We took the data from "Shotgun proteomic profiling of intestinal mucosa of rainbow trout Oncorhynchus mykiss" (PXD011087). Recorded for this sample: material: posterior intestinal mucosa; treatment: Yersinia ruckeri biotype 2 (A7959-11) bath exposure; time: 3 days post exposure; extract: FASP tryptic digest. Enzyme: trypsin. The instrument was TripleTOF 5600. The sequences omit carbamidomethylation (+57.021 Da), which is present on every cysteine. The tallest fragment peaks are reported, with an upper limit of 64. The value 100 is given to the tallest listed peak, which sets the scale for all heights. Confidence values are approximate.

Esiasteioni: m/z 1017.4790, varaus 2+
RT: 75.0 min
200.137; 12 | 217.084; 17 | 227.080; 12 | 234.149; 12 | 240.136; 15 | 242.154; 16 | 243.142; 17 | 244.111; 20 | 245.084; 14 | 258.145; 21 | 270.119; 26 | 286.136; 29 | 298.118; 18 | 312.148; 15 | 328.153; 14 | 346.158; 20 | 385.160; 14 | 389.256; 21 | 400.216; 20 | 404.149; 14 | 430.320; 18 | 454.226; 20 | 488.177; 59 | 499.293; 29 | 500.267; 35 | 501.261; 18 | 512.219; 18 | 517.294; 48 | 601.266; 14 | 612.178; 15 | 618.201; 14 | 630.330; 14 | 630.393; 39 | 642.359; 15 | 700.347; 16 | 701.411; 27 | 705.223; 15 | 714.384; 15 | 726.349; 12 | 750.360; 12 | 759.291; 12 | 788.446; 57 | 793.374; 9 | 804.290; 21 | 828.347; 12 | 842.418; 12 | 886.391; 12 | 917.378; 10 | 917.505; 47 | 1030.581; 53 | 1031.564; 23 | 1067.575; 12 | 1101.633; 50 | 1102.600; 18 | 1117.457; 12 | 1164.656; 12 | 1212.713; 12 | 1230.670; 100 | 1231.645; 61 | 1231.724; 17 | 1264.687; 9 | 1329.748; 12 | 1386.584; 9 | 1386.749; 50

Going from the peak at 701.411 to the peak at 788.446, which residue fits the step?
The spacing of 87.035 matches serine (S), whose residue mass is 87.032.

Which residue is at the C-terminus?
K, that is, lysine.

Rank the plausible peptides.
DEWGCGVEALESALQLEK
Posterior probability: 99%
Not ruled out: none found

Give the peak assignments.
| m/z | ion |
|---|---|
| 1230.670 | y11+ |
| 488.177 | b4+ |
| 788.446 | y7+ |
| 1030.581 | y9+ |
| 1101.633 | y10+ |
| 1386.749 | y13+ |
| 517.294 | y4+ |
| 917.505 | y8+ |
| 630.393 | y5+ |
| 500.267 | y4-NH3+ |
| 499.293 | y4-H2O+ |
| 701.411 | y6+ |
| 258.145 | y2-H2O+ |
| 804.290 | b7+ |
| 400.216 | internal SALQ |
| 217.084 | a2+ |
| 705.223 | b6+ |
| 1329.748 | y12+ |
| 1117.457 | b10+ |
| 1386.584 | b13-H2O+ |

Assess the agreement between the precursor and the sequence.
The error is +1.1 ppm relative to the theoretical m/z of 1017.4779.

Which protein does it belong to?
Ferritin (GSONMT00072030001, A0A060WHZ7), residues 173 to 190; the same sequence is also encoded elsewhere (other genes: 1).

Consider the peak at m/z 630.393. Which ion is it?
The m/z 630.393 peak is y5+, meaning the last 5 residues (LQLEK), charge 1+.

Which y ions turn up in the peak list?
y4, y5, y6, y7, y8, y9, y10, y11, y12 and y13.